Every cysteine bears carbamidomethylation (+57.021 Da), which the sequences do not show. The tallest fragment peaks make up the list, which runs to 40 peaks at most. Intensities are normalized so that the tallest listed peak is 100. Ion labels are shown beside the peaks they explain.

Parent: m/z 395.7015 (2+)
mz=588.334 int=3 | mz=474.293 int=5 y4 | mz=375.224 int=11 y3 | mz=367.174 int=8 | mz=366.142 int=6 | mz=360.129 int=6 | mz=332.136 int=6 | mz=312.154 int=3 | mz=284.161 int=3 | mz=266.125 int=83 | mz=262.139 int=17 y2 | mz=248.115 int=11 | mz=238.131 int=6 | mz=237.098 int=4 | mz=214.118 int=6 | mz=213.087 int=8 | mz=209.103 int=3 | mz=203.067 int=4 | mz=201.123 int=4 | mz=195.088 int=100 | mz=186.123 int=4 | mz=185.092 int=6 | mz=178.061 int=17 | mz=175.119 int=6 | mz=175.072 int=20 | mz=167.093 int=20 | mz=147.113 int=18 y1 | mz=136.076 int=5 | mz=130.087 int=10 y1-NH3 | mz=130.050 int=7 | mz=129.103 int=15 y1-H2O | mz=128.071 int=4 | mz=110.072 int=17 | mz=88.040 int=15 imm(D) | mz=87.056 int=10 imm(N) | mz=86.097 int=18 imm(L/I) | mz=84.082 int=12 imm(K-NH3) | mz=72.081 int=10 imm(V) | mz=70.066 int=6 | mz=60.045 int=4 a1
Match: SNDVIDK, probability 70% or SDVNDIK, probability 20% or SDNVIDK, probability 5%
Measured neutral mass: 789.388 Da

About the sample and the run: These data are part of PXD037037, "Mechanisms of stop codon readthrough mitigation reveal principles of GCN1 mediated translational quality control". The study covers Caenorhabditis elegans and Homo sapiens. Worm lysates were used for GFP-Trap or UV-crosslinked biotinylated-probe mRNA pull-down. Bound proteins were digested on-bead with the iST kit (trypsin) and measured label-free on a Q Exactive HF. Digestion enzyme: trypsin. The peptide ions were fragmented by HCD; the mass spectrometer was Q Exactive HF.